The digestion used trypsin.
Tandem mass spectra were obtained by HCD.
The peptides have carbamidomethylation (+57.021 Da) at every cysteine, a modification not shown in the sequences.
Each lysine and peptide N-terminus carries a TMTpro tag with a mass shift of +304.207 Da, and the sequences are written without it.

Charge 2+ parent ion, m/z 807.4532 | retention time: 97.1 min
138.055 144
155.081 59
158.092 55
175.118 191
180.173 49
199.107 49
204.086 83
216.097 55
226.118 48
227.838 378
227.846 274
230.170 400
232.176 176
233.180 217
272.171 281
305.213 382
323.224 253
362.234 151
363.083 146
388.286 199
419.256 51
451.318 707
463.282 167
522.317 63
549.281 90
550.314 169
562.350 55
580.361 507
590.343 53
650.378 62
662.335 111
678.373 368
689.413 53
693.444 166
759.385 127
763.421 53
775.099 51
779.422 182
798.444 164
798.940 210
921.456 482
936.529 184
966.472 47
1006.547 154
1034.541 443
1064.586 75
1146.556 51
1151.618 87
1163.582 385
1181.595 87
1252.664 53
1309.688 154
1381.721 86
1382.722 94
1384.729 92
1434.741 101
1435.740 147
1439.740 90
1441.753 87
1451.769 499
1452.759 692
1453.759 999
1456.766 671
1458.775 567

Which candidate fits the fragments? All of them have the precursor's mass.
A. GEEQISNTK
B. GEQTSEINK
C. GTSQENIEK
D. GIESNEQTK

Choose C, GTSQENIEK.

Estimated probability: 0.99
Fragment ions: intact tag 305.21; b1 362.23; y1 451.32; b2 463.28; a3 522.32; b3 550.31; y2-18 562.35; y2 580.36; a4 650.38; b4 678.37; y3 693.44; precursor-18(2+) 798.44; precursor-17(2+) 798.94; b6 921.46; y5 936.53; a7 1006.55; b7 1034.54; y6 1064.59; b8-17 1146.56; y7 1151.62; b8 1163.58; y8 1252.66